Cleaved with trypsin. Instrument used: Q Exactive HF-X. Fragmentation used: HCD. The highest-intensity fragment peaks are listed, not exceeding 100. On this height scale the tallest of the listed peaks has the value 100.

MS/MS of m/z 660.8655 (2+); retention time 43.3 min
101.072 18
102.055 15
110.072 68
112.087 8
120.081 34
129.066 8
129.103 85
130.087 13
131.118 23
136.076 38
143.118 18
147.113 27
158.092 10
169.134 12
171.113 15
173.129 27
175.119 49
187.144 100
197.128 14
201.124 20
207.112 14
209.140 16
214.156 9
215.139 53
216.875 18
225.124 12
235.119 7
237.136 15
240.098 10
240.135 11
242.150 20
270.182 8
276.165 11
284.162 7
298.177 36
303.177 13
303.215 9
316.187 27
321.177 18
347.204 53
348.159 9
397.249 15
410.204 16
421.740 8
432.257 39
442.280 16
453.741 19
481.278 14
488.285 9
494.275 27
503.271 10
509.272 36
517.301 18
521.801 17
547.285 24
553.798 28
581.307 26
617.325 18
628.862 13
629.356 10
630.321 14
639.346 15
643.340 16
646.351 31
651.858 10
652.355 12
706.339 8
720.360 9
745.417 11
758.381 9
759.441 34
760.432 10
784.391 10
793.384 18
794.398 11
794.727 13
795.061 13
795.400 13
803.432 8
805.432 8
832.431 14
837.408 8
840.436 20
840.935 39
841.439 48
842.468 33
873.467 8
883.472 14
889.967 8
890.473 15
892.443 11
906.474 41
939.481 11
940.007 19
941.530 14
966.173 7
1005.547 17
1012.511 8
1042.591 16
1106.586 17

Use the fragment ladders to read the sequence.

With a charge of 2+, the precursor at m/z 660.8655 amounts to 1319.716 Da as a neutral molecule.

Here is the y series, read from the C-terminus and starting from water plus a proton (19.018):
y1 147.113: +128.095 = K
y2 303.215: +156.102 = R
y3 432.257: +129.042 = E
y4 547.285: +115.028 = D
y5 646.351: +99.066 = V
y6 759.441: +113.090 = L/I
y7 906.474: +147.033 = M(+15.99)
y8 1005.547: +99.073 = V
y9 1106.586: +101.039 = T
Last y ion to MH+: 214.14 = a gap consistent with L/I + T

b series, read from the N-terminus, starting from a proton (1.007):
b2 215.139: +214.132 = a gap consistent with L/I + T
b3 316.187: +101.048 = T

Together the steps give [214.132]TVM[Oxidation]LVDERK, with each open stretch written as its mass. L = Leu or Ile.

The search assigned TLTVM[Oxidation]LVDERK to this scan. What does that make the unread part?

214.132 Da is TL, whose residues add up to 214.132.
Whole peptide: calculated 1319.712 Da, measured 1319.716.

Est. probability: 0.99
Identified fragments: {"187.144": "a2", "129.103": "y1-H2O", "215.139": "b2", "906.474": "y7", "432.257": "y3", "298.177": "b3-H2O", "759.441": "y6", "646.351": "y5", "553.798": "y9^2", "316.187": "b3", "147.113": "y1", "547.285": "y4", "453.741": "y7^2", "1106.586": "y9", "521.801": "y9-CH4SO^2", "1005.547": "y8", "1042.591": "y9-CH4SO", "397.249": "b4-H2O", "102.055": "E immonium", "197.128": "b2-H2O", "628.862": "precursor-CH4SO^2", "130.087": "y1-NH3", "652.355": "precursor-NH3^2", "651.858": "precursor-H2O^2", "503.271": "y8^2", "303.215": "y2", "348.159": "internal TVM[Oxidation]", "112.087": "R-NH3 immonium", "421.740": "y7-CH4SO^2"}